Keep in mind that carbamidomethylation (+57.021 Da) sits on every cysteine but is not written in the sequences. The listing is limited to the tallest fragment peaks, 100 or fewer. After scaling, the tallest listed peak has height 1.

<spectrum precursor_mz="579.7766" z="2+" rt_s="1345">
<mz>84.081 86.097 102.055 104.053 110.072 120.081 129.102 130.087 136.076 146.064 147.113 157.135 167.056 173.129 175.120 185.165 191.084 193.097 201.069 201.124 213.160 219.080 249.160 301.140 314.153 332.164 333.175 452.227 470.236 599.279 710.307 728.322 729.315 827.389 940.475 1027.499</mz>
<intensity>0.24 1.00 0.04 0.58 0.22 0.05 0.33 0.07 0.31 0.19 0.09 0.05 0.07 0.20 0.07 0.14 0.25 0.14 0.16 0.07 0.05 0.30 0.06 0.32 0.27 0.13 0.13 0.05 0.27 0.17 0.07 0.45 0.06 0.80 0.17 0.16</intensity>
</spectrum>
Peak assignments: 147.113 is y1; 333.175 is y3; 470.236 is y4; 599.279 is y5; 728.322 is y6; 827.389 is y7; 940.475 is y8; 1027.499 is y9; 219.080 is b2; 332.164 is b3; 129.102 is y1-18; 130.087 is y1-17; 452.227 is y4-18; 710.307 is y6-18; 201.069 is b2-18; 314.153 is b3-18; 191.084 is a2; 173.129 is int(SI-28); 185.165 is int(IV-28); 201.124 is int(SI); 213.160 is int(IV); 84.081 is immonium K-17; 86.097 is immonium L/I; 102.055 is immonium E; 104.053 is immonium M; 110.072 is immonium H
Sequence: MSIVEEHGEK (near certain)
Calculated monoisotopic mass: 1157.5387 Da; Error: -0.0 ppm; Observed mass: 1157.539 Da; Order not shown by the fragments: G8-E9

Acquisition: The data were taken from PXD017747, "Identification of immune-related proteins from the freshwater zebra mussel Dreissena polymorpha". Material from Dreissena polymorpha was analysed. Proteins were cut into peptides with trypsin. Tandem mass spectra were obtained on Q Exactive HF.